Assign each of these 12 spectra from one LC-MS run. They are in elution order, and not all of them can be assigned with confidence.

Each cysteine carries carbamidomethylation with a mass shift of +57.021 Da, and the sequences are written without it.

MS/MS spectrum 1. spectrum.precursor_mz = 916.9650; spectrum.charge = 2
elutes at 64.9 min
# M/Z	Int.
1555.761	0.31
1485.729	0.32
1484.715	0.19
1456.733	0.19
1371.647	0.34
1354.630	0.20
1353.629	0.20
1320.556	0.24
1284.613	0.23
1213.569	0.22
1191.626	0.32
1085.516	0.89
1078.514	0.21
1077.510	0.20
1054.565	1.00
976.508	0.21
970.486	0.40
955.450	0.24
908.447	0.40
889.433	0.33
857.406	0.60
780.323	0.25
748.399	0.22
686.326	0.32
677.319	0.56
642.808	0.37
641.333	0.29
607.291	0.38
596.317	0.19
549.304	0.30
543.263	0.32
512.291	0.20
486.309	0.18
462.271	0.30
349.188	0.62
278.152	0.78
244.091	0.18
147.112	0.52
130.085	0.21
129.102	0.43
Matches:
1. RQQVETDLDQASLAMK | 99%
Monoisotopic mass: 1831.9098 Da
Intensity explained: 77%
Annotated peaks:
* 129.10 = y1-H2O
* 130.09 = y1-NH3
* 147.11 = y1
* 244.09 = DQ internal
* 278.15 = y2
* 349.19 = y3
* 462.27 = y4
* 512.29 = b4
* 543.26 = b9 2+
* 549.30 = y5
* 607.29 = b10 2+
* 641.33 = b5
* 642.81 = b11 2+
* 677.32 = b12-H2O 2+
* 686.33 = b12 2+
* 748.40 = y7
* 857.41 = b7
* 908.45 = precursor-NH3 2+
* 970.49 = b8
* 976.51 = y9
* 1085.52 = b9
* 1213.57 = b10
* 1284.61 = b11
* 1353.63 = b12-H2O
* 1354.63 = b12-H2O M+1
* 1371.65 = b12
* 1456.73 = a13
* 1484.72 = b13
* 1485.73 = b13 M+1
* 1555.76 = b14

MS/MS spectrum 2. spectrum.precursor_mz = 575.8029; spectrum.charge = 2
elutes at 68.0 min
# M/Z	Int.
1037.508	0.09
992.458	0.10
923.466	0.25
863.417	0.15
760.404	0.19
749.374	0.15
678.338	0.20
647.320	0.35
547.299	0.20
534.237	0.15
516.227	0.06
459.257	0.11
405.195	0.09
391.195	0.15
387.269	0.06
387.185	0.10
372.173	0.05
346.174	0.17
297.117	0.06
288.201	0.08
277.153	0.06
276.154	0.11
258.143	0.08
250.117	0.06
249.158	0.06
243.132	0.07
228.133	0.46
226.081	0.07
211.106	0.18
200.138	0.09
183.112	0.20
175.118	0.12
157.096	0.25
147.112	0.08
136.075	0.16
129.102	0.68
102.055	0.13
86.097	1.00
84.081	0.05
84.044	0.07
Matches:
1. LNYLLEEEK | 99%
Monoisotopic mass: 1149.5918 Da
Intensity explained: 70%
Annotated peaks:
* 84.04 = imm. E-H2O
* 84.08 = imm. K-NH3
* 86.10 = imm. L/I
* 102.06 = imm. E
* 129.10 = y1-H2O
* 136.08 = imm. Y
* 147.11 = y1
* 200.14 = a2
* 211.11 = b2-NH3
* 228.13 = b2
* 243.13 = LE internal
* 249.16 = YL-CO internal
* 258.14 = y2-H2O
* 276.15 = y2
* 277.15 = YL internal
* 372.17 = LEE internal
* 387.19 = y3-H2O
* 391.20 = b3
* 405.20 = y3
* 516.23 = y4-H2O
* 534.24 = y4
* 647.32 = y5
* 760.40 = y6
* 923.47 = y7
* 1037.51 = y8
Apparently also in the isolation window: GVENAMCVLR, charge 2, m/z 574.78; its peaks: b2 157.10, y1 175.12, y2 288.20, y3 387.27, y4 547.30, y5 678.34, y6 749.37, y7 863.42, y8 992.46

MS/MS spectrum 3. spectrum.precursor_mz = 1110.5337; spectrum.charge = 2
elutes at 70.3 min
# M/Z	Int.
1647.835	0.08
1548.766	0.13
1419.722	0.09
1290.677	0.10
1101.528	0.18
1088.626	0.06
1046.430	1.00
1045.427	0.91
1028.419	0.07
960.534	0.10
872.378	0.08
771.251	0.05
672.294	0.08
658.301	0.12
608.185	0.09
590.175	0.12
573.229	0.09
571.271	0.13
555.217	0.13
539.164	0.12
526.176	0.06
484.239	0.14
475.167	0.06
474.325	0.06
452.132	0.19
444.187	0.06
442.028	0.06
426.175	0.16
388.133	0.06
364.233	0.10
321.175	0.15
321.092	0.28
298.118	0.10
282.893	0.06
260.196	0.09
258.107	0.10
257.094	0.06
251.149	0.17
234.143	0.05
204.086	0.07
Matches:
1. EWQEVEESDKTQQETLLK | 99%
Monoisotopic mass: 2219.0594 Da
Intensity explained: 26%
Annotated peaks:
* 260.20 = y2
* 298.12 = b2-H2O
* 426.18 = b3-H2O
* 444.19 = b3
* 474.33 = y4
* 555.22 = b4-H2O
* 573.23 = b4
* 672.29 = b5
* 960.53 = y8
* 1088.63 = y9
* 1101.53 = precursor-H2O 2+
* 1290.68 = y11
* 1419.72 = y12
* 1548.77 = y13
* 1647.84 = y14

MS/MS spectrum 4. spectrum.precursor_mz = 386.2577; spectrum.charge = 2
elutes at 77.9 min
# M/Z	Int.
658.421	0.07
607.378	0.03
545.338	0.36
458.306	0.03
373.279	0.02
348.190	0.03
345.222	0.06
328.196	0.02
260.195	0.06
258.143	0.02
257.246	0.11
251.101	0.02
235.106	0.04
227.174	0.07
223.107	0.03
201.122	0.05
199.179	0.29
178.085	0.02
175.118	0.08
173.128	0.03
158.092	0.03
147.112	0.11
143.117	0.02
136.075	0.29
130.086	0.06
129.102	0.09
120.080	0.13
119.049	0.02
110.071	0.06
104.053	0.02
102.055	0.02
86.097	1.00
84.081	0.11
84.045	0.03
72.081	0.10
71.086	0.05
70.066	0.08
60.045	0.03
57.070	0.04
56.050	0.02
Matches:
1. LLSLIGR | 55%
2. LLSLGLR | 30%
The fragments do not clearly separate these candidates.
Annotated peaks under the best match:
* 60.05 = imm. S
* 86.10 = imm. L/I
* 158.09 = y1-NH3
* 173.13 = LS-CO internal
* 175.12 = y1
* 199.18 = a2
* 201.12 = LS internal
* 227.17 = b2
* 328.20 = y3-NH3
* 345.22 = y3
* 458.31 = y4
* 545.34 = y5
* 658.42 = y6

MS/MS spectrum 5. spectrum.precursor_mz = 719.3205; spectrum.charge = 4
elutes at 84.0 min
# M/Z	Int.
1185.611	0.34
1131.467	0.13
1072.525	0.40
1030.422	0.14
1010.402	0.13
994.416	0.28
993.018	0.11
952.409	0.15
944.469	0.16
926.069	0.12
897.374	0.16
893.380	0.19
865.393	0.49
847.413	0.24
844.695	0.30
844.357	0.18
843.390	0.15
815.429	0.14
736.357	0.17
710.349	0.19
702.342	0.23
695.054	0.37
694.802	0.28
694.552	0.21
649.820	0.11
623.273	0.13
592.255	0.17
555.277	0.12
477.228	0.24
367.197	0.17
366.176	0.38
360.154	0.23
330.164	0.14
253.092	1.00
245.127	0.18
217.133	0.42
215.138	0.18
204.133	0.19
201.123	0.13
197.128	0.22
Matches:
1. VPFDAATLHESSAM[+15.9949]AAQHGMVDDGSGEK | 80%
2. VPFDAATLHESSAMAAQHGM[+15.9949]VDDGSGEK | 10%
Too few site-determining ions to place the modification firmly.
Annotated peaks under the best match:
* 197.13 = b2
* 360.15 = PFD internal
* 477.23 = y5
* 592.26 = y6
* 694.55 = y27 4+
* 694.80 = y27 4+ M+1
* 695.05 = y27 4+ M+2
* 702.34 = b7
* 815.43 = b8
* 844.36 = y25 3+
* 844.70 = y25 3+ M+1
* 893.38 = y26 3+
* 897.37 = y18 2+
* 994.42 = y10
* 1030.42 = y20 2+
* 1131.47 = y11

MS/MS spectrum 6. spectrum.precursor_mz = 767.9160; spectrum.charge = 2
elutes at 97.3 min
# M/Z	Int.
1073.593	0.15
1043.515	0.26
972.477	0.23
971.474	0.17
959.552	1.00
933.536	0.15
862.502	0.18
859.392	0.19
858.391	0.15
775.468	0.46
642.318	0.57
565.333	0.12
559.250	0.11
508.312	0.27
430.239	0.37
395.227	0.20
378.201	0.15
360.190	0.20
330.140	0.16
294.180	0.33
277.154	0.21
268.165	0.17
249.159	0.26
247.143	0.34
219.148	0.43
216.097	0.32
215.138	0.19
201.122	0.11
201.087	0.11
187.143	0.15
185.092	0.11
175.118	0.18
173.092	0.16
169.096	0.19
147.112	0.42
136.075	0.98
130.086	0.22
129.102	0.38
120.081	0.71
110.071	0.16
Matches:
1. VFTNNPSPAVLTFK | 99%
Monoisotopic mass: 1533.8191 Da
Intensity explained: 62%
Annotated peaks:
* 120.08 = imm. F
* 129.10 = y1-H2O
* 130.09 = y1-NH3
* 147.11 = y1
* 169.10 = PA internal
* 185.09 = PS internal
* 187.14 = LT-CO internal
* 215.14 = LT internal
* 216.10 = TN internal
* 219.15 = a2
* 247.14 = b2
* 268.17 = PAV internal
* 277.15 = y2-NH3
* 294.18 = y2
* 330.14 = TNN internal
* 378.20 = y3-NH3
* 395.23 = y3
* 508.31 = y4
* 559.25 = b5-NH3
* 565.33 = PSPAVL internal
* 775.47 = y7
* 862.50 = y8
* 959.55 = y9
* 1073.59 = y10
Apparently also in the isolation window: LYTLALTDPDAPSR, charge 2, m/z 766.90; its peaks: y1 175.12, y4 430.24, y6 642.32, y8 858.39, y9 971.47

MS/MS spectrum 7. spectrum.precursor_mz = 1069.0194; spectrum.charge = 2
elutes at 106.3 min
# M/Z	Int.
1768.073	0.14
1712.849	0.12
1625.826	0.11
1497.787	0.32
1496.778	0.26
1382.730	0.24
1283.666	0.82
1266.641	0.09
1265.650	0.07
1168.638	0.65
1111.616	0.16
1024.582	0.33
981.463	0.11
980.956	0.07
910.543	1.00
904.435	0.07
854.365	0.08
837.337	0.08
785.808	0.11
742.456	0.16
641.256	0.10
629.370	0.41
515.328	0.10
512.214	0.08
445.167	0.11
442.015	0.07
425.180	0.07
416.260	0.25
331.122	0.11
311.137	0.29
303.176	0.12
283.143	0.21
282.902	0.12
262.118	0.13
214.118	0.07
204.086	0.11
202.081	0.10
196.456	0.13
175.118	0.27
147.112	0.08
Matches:
1. YFNSENVDGSNPALNVLQR | 99%
Monoisotopic mass: 2136.0236 Da
Intensity explained: 87%
Annotated peaks:
* 175.12 = y1
* 202.08 = NS internal
* 214.12 = NV internal
* 262.12 = FN internal
* 283.14 = a2
* 303.18 = y2
* 311.14 = b2
* 331.12 = NSE internal
* 416.26 = y3
* 425.18 = b3
* 445.17 = NSEN internal
* 512.21 = b4
* 515.33 = y4
* 629.37 = y5
* 641.26 = b5
* 742.46 = y6
* 837.34 = b7-NH3
* 854.37 = b7
* 910.54 = y8
* 1024.58 = y9
* 1111.62 = y10
* 1168.64 = y11
* 1265.65 = y12-H2O
* 1266.64 = y12-NH3
* 1283.67 = y12
* 1382.73 = y13
* 1496.78 = y14
* 1497.79 = y14 M+1
* 1625.83 = y15
* 1712.85 = y16

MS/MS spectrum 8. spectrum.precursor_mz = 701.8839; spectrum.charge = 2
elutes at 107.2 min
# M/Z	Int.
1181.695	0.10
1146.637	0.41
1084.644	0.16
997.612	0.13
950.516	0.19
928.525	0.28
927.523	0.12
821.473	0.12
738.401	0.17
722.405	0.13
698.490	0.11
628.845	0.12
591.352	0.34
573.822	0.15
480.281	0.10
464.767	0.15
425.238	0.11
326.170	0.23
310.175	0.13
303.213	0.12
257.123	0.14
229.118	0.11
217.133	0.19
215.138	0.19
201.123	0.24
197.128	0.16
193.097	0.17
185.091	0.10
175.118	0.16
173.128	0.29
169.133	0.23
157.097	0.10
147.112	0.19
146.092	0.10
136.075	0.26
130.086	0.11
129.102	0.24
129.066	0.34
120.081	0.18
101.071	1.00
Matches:
1. QQFLSRVPHYK | 90%
Monoisotopic mass: 1401.7517 Da
Intensity explained: 37%
Annotated peaks:
* 101.07 = a1
* 120.08 = imm. F
* 129.10 = y1-H2O
* 130.09 = y1-NH3
* 136.08 = imm. Y
* 147.11 = y1
* 257.12 = b2
* 310.18 = y2
* 573.82 = y9 2+
* 628.85 = y10-H2O 2+
* 1146.64 = y9

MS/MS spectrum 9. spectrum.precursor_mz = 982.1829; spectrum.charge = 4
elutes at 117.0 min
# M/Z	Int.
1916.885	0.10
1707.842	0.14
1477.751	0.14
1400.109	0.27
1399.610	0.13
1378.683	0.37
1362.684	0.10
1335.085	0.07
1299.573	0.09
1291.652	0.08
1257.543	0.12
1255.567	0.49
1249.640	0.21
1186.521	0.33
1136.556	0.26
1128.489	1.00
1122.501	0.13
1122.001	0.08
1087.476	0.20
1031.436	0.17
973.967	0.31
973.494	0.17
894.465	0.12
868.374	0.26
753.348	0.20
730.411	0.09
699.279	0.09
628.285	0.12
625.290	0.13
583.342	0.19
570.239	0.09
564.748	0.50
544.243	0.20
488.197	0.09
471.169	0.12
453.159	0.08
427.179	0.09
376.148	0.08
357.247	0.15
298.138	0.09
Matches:
1. ITASEALAHPYFAQYHDPDDEPEAEPYDQSFESR | 90%
Monoisotopic mass: 3924.7027 Da
Intensity explained: 51%
Annotated peaks:
* 298.14 = PEA internal
* 376.15 = PYD internal
* 427.18 = EPEA internal
* 471.17 = DEPE internal
* 564.75 = y9 2+
* 625.29 = y5
* 753.35 = y6
* 868.37 = y7
* 894.47 = b9
* 1031.44 = y8
* 1122.00 = b20 2+
* 1122.50 = b20 2+ M+1
* 1128.49 = y9
* 1186.52 = b21 2+
* 1299.57 = b23 2+
* 1335.09 = b24 2+
* 1399.61 = b25 2+
* 1400.11 = b25 2+ M+1
Apparently also in the isolation window: QETEVELYNEFPEPIK, charge 2, m/z 982.98; its peaks: y3 357.25, b4 488.20, y5 583.34, y6 730.41, y8 973.49, y9 1136.56, y10 1249.64, y11 1378.68, y12 1477.75, y14 1707.84

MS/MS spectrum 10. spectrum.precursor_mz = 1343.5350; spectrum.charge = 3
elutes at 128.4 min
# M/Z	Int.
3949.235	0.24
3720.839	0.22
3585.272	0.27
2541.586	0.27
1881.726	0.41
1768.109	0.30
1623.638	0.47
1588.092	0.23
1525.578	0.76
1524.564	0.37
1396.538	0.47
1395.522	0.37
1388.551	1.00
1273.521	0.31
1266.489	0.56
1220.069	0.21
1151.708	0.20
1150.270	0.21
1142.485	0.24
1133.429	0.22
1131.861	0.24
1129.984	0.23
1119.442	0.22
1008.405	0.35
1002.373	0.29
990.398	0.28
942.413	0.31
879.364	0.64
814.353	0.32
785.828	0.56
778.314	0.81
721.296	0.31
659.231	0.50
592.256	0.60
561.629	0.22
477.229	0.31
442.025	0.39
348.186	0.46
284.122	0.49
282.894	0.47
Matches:
1. [+42.0106]-MADIDNKDQAEMDPADMEDVEEVEEEETGEDENSK | 50%
2. MADIDNK[+42.0106]DQAEMDPADMEDVEEVEEEETGEDENSK | 40%
Too few site-determining ions to place the modification firmly.
Annotated peaks under the best match:
* 284.12 = DPA internal
* 348.19 = y3
* 477.23 = y4
* 592.26 = y5
* 659.23 = PADMED internal
* 721.30 = y6
* 778.31 = y7
* 879.36 = y8
* 990.40 = y9-H2O
* 1008.41 = y9
* 1119.44 = y10-H2O
* 1266.49 = y11
* 1273.52 = b11
* 1395.52 = y12
* 1623.64 = y14

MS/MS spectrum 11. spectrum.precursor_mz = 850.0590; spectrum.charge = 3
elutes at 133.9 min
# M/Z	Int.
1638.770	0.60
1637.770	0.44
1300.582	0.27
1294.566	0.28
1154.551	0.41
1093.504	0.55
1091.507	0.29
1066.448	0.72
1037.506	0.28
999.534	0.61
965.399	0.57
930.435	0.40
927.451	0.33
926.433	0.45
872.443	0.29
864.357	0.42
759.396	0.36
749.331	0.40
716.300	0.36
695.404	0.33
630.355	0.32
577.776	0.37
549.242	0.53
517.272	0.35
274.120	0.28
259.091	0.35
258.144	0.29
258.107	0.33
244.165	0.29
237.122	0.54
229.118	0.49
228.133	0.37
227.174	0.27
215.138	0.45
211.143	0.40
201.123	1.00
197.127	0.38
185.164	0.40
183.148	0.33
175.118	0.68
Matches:
1. ISQLEEELEEEQSNMEIINDR | 90%
Monoisotopic mass: 2547.1646 Da
Intensity explained: 18%
Annotated peaks:
* 175.12 = y1
* 201.12 = b2
* 517.27 = y4
* 630.36 = y5
* 759.40 = y6
* 1091.51 = y9

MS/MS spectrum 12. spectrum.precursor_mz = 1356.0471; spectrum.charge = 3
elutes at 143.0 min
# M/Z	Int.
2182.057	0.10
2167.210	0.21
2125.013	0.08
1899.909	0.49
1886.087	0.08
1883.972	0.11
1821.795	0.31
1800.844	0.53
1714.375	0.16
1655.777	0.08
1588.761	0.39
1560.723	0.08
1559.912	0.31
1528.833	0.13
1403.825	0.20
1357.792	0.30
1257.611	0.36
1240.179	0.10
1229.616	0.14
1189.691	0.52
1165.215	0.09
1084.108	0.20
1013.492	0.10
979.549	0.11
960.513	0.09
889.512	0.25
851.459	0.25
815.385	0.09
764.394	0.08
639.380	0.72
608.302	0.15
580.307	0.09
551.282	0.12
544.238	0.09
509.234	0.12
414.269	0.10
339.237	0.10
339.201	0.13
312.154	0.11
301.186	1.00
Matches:
1. MLPAMDRPMTLPSFPDVPAGGPEVGVTLPLKPDPQIPGK | 90%
Monoisotopic mass: 4065.1141 Da
Intensity explained: 76%
Annotated peaks:
* 301.19 = y3
* 312.15 = PDV internal
* 339.20 = PQI internal
* 339.24 = PLK internal
* 414.27 = y4
* 509.23 = PAGGPE internal
* 544.24 = PSFPD internal
* 551.28 = PDPQI internal
* 639.38 = y6
* 815.39 = b7
* 851.46 = y8
* 979.55 = y9
* 1084.11 = y22 2+
* 1189.69 = y11
* 1229.62 = a11
* 1257.61 = b11
* 1403.83 = y13
* 1559.91 = y15
* 1588.76 = b14
* 1714.38 = b33 2+
* 1800.84 = b16
* 1899.91 = b17
* 2125.01 = b20
* 2167.21 = y22
* 2182.06 = b21

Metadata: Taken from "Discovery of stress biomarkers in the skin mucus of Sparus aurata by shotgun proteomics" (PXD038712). organism=Sparus aurata. Conditions of this sample: material: skin mucus; treatment: hypoxia. The protease used was trypsin. For these measurements the instrument was Q Exactive.